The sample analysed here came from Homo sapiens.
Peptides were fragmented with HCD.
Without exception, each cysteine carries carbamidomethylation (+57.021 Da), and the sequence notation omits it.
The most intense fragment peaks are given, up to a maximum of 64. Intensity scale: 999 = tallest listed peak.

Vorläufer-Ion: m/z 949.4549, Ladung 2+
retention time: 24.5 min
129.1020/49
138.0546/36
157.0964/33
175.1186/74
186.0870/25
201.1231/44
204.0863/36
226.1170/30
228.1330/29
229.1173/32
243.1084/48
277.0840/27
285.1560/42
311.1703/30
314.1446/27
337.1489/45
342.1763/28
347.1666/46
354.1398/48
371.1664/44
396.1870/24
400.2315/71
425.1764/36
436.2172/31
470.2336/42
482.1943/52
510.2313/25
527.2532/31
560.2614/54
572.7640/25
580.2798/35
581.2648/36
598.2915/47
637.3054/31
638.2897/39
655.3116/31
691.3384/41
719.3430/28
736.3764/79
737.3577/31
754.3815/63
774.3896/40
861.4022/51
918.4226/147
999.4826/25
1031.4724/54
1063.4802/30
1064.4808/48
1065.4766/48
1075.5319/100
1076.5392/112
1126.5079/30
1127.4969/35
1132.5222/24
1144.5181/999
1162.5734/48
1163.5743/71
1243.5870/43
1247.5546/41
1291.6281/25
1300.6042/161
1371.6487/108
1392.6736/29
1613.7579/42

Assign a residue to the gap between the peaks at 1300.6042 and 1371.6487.
Spacing 71.0445 -> alanine (A), residue mass 71.0371.

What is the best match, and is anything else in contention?
1) GVQGGQAGVPEGPGFCPQR (0.99)

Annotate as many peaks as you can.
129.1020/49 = a2
138.0546/36 = ?
157.0964/33 = b2
175.1186/74 = y1
186.0870/25 = int(QG)
201.1231/44 = ?
204.0863/36 = ?
226.1170/30 = int(PQ)
228.1330/29 = int(VQ)
229.1173/32 = ?
243.1084/48 = int(QGG)
277.0840/27 = ?
285.1560/42 = b3
311.1703/30 = ?
314.1446/27 = int(GGQA)
337.1489/45 = ?
342.1763/28 = b4
347.1666/46 = ?
354.1398/48 = ?
371.1664/44 = int(QGGQ)
396.1870/24 = ?
400.2315/71 = y3
425.1764/36 = ?
436.2172/31 = ?
470.2336/42 = ?
482.1943/52 = ?
510.2313/25 = b6-NH3
527.2532/31 = b6
560.2614/54 = y4
572.7640/25 = y10^2
580.2798/35 = b7-H2O
581.2648/36 = b7-NH3
598.2915/47 = b7
637.3054/31 = b8-H2O
638.2897/39 = b8-NH3
655.3116/31 = b8
691.3384/41 = ?
719.3430/28 = ?
736.3764/79 = b9-H2O
737.3577/31 = b9-NH3
754.3815/63 = b9
774.3896/40 = ?
861.4022/51 = y7
918.4226/147 = y8
999.4826/25 = ?
1031.4724/54 = ?
1063.4802/30 = ?
1064.4808/48 = ?
1065.4766/48 = ?
1075.5319/100 = ?
1076.5392/112 = ?
1126.5079/30 = y10-H2O
1127.4969/35 = y10-NH3
1132.5222/24 = ?
1144.5181/999 = y10
1162.5734/48 = ?
1163.5743/71 = ?
1243.5870/43 = y11
1247.5546/41 = ?
1291.6281/25 = ?
1300.6042/161 = y12
1371.6487/108 = y13
1392.6736/29 = ?
1613.7579/42 = y16

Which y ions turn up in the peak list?
y1, y3, y4, y7, y8, y10, y11, y12, y13 and y16.

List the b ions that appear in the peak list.
b2, b3, b4, b6, b7, b8 and b9.